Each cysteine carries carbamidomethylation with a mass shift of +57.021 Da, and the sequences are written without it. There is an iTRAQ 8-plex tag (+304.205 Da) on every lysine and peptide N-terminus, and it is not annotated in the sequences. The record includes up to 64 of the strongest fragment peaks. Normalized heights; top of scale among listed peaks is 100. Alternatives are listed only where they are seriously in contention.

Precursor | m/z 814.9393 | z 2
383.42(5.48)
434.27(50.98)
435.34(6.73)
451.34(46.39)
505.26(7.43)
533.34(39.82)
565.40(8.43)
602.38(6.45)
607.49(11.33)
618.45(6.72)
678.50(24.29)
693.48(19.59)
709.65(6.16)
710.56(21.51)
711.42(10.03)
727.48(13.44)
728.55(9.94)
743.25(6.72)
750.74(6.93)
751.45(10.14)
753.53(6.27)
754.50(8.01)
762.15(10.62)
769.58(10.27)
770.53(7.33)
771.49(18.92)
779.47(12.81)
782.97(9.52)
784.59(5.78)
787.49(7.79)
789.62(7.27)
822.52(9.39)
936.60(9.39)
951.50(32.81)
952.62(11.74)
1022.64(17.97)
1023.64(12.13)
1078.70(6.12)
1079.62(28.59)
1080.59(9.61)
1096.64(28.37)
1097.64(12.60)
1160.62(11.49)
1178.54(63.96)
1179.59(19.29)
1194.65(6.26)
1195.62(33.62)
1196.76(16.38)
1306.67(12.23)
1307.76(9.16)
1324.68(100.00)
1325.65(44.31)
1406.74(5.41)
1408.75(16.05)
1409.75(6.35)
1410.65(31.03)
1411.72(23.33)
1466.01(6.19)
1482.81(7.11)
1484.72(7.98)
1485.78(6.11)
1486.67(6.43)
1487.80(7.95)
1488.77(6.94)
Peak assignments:
* 434.27 = b1
* 435.34 = b1 isotope
* 451.34 = y1
* 505.26 = a2
* 533.34 = b2
* 607.49 = y3
* 678.50 = y4
* 693.48 = b3
* 789.62 = y5-18
* 822.52 = b4
* 936.60 = y6
* 951.50 = b5
* 952.62 = b5 isotope
* 1022.64 = b6
* 1023.64 = b6 isotope
* 1078.70 = y7-18
* 1079.62 = b7 or y7-17
* 1096.64 = y7
* 1097.64 = y7 isotope
* 1160.62 = b8-18
* 1178.54 = b8
* 1179.59 = b8 isotope
* 1195.62 = y8
* 1196.76 = y8 isotope
Possible sequences: {"EVCEEAGVK": 0.99}
Modified residues: only the fixed ones
Theoretical neutral mass: 1627.8701 Da
Mass error: -3.7 ppm
Matched intensity: 50%
Backbone bonds with an ion: 7 of 8
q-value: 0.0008
Source protein: Diphosphoinositol polyphosphate phosphohydrolase 1 (Nudt3, Q566C7)
Residues the ladder does not order: G7-V8

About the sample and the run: Source species: Rattus rattus. Sample conditions: material: INS-1E insulinoma cells; strain: INS-1E. The proteins had been digested by trypsin. Fragmentation was carried out by CID, with LTQ Orbitrap Velos as the instrument. Fragments were measured at unit resolution, so match them within 0.5 m/z.